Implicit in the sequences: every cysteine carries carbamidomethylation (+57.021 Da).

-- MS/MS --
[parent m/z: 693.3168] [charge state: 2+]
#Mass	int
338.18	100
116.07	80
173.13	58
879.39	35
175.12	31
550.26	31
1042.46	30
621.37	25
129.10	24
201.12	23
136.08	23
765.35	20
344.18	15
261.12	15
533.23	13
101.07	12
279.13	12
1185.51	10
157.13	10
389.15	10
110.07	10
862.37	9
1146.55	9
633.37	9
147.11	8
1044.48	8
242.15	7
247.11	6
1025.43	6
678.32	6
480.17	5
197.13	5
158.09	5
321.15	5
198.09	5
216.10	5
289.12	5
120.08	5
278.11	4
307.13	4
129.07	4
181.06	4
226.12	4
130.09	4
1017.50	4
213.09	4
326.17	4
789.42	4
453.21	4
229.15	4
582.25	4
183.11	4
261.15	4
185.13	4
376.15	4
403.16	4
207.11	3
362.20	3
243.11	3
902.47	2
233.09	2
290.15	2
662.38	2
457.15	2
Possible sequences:
* SLE(me)YNSQPDYR (prob. 90%)
Mods: methylation on E3; Elemental formula: C60H88N16O22; Calculated mass: 1384.6259 Da; Explained intensity: 63%; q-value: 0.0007; Organism: Neurospora crassa; Stretches of unproven order: S1-L2
Annotation:
101.07	immonium Q
136.08	immonium Y
158.09	y1-NH3+
173.13	a2+
175.12	y1+
183.11	b2-H2O+
198.09	int(SQ-H2O)
201.12	b2+
213.09	int(PD)
216.10	int(SQ)
226.12	int(QP)
278.11	int(YN)
279.13	int(E(me)Y-CO)
289.12	int(E(me)Y-H2O)
307.13	int(E(me)Y)
321.15	y2-NH3+
326.17	b3-H2O+
338.18	y2+
344.18	b3+
376.15	int(PDY)
453.21	y3+
533.23	y4-NH3+
550.26	y4+
678.32	y5+
765.35	y6+
862.37	y7-NH3+
879.39	y7+
1025.43	y8-NH3+
1042.46	y8+
1185.51	y9+

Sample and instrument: Sample source (organism): Neurospora crassa. The digest was prepared with trypsin. The instrument used was Q Exactive.